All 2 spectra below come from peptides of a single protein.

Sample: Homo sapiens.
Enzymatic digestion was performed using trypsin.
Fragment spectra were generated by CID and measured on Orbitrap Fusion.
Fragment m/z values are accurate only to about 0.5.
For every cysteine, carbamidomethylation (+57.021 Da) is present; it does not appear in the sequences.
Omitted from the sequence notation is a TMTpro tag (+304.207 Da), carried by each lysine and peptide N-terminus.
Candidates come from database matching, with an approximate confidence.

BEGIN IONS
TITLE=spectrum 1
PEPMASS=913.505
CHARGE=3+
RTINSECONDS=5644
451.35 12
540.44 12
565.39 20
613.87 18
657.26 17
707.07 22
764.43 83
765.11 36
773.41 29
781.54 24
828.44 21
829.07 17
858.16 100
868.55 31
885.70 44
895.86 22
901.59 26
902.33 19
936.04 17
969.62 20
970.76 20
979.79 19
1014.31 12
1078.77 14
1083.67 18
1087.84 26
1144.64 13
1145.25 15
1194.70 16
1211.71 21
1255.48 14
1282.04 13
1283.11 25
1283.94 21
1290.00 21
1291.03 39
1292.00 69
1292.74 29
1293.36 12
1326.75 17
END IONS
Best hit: KEVNFSVDQNTSSENK
Est. probability: 99%
Identified fragments: y1 = 451.35; b4++ = 540.44; y2 = 565.39; b5++ = 613.87; b7++ = 707.07; b8++ = 764.43; y4 = 781.54; b9++ = 828.44; y5 = 868.55; b10++ = 885.70; b11++ = 936.04; y6 = 969.62; b12++ = 979.79; b13-H2O++ = 1014.31; b14-H2O++ = 1078.77; y7 = 1083.67; b14++ = 1087.84; b15++ = 1144.64; y8-NH3 = 1194.70; y8 = 1211.71; y9 = 1326.75

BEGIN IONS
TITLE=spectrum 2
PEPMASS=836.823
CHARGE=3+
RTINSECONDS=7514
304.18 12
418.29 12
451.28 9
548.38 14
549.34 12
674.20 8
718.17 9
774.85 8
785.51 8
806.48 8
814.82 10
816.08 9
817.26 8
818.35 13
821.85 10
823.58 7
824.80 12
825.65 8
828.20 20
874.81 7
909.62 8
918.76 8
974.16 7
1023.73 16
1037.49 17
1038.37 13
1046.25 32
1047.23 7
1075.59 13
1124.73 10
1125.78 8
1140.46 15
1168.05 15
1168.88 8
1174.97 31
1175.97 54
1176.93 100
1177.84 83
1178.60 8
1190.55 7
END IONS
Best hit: IQQSLSNPLSISLTDRK
Est. probability: 99%
Identified fragments: y2++ = 304.18; b1 = 418.29; y1 = 451.28; b3 = 674.20; y11++ = 774.85; y4-NH3 = 806.48; y12++ = 818.35; y4 = 823.58; y6 = 1023.73; y16++ = 1046.25; b7 = 1075.59

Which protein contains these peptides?
Outer kinetochore KNL1 complex subunit KNL1 (KNL1, Q8NG31).